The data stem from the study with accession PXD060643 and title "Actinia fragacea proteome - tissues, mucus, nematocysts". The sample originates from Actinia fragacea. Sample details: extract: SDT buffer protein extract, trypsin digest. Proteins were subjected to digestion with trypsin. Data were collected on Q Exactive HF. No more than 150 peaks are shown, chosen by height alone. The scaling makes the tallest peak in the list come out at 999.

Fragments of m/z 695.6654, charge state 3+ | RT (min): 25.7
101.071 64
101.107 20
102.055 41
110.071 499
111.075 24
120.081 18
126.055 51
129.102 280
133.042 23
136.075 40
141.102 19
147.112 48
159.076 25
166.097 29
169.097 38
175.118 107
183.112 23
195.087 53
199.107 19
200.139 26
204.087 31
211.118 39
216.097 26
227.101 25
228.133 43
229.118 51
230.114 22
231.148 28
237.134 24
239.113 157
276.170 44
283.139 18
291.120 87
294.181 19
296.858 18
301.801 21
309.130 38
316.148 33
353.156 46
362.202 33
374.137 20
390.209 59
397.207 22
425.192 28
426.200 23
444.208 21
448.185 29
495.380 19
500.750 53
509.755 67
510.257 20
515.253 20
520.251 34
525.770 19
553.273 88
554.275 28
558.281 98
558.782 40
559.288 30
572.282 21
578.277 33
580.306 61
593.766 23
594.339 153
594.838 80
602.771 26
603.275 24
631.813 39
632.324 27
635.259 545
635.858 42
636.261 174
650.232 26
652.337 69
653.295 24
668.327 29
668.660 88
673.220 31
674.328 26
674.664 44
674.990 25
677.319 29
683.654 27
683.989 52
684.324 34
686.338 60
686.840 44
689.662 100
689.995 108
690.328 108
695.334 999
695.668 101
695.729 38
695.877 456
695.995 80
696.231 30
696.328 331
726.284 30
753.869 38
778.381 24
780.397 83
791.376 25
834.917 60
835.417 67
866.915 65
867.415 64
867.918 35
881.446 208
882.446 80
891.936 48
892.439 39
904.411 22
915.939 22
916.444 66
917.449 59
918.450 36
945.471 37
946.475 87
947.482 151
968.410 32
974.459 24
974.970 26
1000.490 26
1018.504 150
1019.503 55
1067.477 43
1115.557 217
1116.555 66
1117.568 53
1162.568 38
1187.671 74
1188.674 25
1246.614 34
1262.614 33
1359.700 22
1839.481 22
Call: HTNPEM[+15.9949]LEVHTQVYGTGR (0.98)
Mods: oxidation on M6 | Molecular formula: C88H137N27O30S | Theoretical neutral mass: 2083.9745 Da | Precursor error: -0.1 ppm | Intensity explained: 33% | Precursor neutral mass: 2083.974 Da
Interpreted peaks:
101.071	immonium Q
102.055	immonium E
110.071	immonium H
111.075	immonium H 13C
136.075	immonium Y
175.118	y_1
211.118	a_2
216.097	int. GTG
239.113	b_2
353.156	b_3
374.137	int. PEM[+15.9949]
390.209	y_4
500.750	y_9-H2O++
509.755	y_9++
510.257	y_9++ 13C
553.273	y_5
554.275	y_5 13C
578.277	y_15+++
593.766	b_10-H2O++
602.771	b_10++
603.275	b_10++ 13C
652.337	y_6
653.295	b_11++
674.328	precursor-CH4SO+++
674.664	precursor-CH4SO+++ 13C
689.662	precursor-H2O+++
689.995	precursor-H2O+++ 13C
690.328	precursor-H2O+++ 13C2
726.284	b_6
753.869	y_13++
780.397	y_7
834.917	y_15-CH4SO++
835.417	y_15-CH4SO++ 13C
866.915	y_15++
867.415	y_15++ 13C
867.918	y_15++ 13C2
881.446	y_8
882.446	y_8 13C
904.411	b_8-CH4SO
968.410	b_8
974.459	y_17++
974.970	y_17++ 13C
1000.490	y_9-H2O
1018.504	y_9
1019.503	y_9 13C
1067.477	b_9
1246.614	y_11
1359.700	y_12